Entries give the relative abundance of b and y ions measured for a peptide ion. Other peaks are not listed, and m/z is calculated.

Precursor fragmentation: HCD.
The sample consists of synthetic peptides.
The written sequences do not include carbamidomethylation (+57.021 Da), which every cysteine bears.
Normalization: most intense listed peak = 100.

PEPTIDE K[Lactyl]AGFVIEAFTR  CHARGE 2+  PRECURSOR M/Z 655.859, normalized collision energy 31
175.1190 32 y1+
272.1605 46 b2+
288.1630 6 b5++
312.1610 3 y5++
329.1819 53 b3+
344.7050 2 b6++
423.2350 12 y3+
444.7449 1 b8++
476.2504 20 b4+
494.2722 32 y4+
520.2822 1 y9++
575.3188 10 b5+
623.3148 28 y5+
736.3988 59 y6+
835.4672 63 y7+
982.5356 10 y8+
1039.5571 100 y9+
1110.5942 33 y10+

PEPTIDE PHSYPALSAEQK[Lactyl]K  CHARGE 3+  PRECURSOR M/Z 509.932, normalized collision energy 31
147.1128 47 y1+
235.1190 79 b2+
243.1108 11 b4++
291.6372 23 b5++
322.1510 5 b3+
327.1557 19 b6++
338.1872 7 y5++
347.2289 39 y2+
381.7032 4 y6++
383.6978 4 b7++
438.2453 6 y7++
475.2875 30 y3+
485.2143 80 b4+
582.2671 9 b5+
603.8219 1 y10++
604.3301 63 y4+
653.3042 100 b6+
675.3672 81 y5+
762.3992 82 y6+
766.3882 4 b7+
875.4833 15 y7+

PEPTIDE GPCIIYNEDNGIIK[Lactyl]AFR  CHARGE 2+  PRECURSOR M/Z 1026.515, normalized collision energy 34
155.0815 26 b2+
175.1190 36 y1+
315.1122 24 b3+
322.1874 10 y2+
393.2245 19 y3+
428.1962 11 b4+
593.3406 26 y4+
706.4246 17 y5+
819.5087 5 y6+
876.5302 19 y7+
990.5731 67 y8+
1105.6000 34 y9+
1234.6426 29 y10+
1348.6855 57 y11+
1511.7489 100 y12+
1624.8330 46 y13+
1737.9170 10 y14+

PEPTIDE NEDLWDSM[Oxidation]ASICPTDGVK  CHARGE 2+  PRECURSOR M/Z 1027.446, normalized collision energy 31
147.1128 24 y1+
244.0928 36 b2+
246.1812 11 y2+
303.2027 7 y3+
359.1198 100 b3+
418.2296 12 y4+
472.2038 38 b4+
519.2773 3 y5+
616.3301 61 y6+
658.2831 3 b5+
773.3101 12 b6+
1047.5139 2 y10+
1078.4146 4 b9+